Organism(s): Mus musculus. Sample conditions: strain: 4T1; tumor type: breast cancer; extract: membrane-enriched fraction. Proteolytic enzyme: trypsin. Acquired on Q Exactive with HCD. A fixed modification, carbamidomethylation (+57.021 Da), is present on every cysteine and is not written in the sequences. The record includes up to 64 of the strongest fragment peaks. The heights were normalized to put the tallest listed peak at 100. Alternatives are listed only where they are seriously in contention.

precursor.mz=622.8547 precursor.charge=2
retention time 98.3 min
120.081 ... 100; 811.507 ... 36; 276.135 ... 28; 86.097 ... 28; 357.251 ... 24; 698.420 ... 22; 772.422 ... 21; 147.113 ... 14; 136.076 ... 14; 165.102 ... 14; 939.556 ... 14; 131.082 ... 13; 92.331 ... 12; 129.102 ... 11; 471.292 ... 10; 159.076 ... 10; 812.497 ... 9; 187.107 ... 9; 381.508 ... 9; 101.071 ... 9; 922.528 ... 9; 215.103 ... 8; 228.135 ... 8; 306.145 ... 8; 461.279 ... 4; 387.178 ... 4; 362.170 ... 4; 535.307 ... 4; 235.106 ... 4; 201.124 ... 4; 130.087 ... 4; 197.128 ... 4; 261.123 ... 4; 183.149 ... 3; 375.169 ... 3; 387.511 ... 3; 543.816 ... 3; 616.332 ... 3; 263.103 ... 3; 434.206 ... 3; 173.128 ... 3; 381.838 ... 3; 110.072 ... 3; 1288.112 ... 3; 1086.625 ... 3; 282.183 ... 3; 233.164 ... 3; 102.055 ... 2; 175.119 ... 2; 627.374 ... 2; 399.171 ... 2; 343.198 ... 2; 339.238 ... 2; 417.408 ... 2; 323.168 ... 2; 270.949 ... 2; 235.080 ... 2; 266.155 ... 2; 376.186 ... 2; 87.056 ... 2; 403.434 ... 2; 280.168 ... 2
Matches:
  SAFQINLNPLK, 99%
Mods: none
Elemental formula: C57H93N15O16
Calculated monoisotopic mass: 1243.6925 Da
Precursor error: +1.9 ppm
Bonds covered: 7 of 10
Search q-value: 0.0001
From protein: Synaptophysin-like protein 1 (Sypl1, O09117)
Protein positions: 20-30
Taxon: Mus musculus
Measured neutral mass: 1243.695 Da
Explained peaks:
mz,ion
147.113,y1
357.251,y3
471.292,y4
698.420,y6
811.507,y7
939.556,y8
1086.625,y9
543.816,y9^2
159.076,b2
306.145,b3
434.206,b4
129.102,y1-H2O
130.087,y1-NH3
339.238,y3-H2O
922.528,y8-NH3
535.307,y9-NH3^2
131.082,a2
228.135,int. IN
276.135,int. FQ
86.097,imm L/I
87.056,imm N
101.071,imm Q
120.081,imm F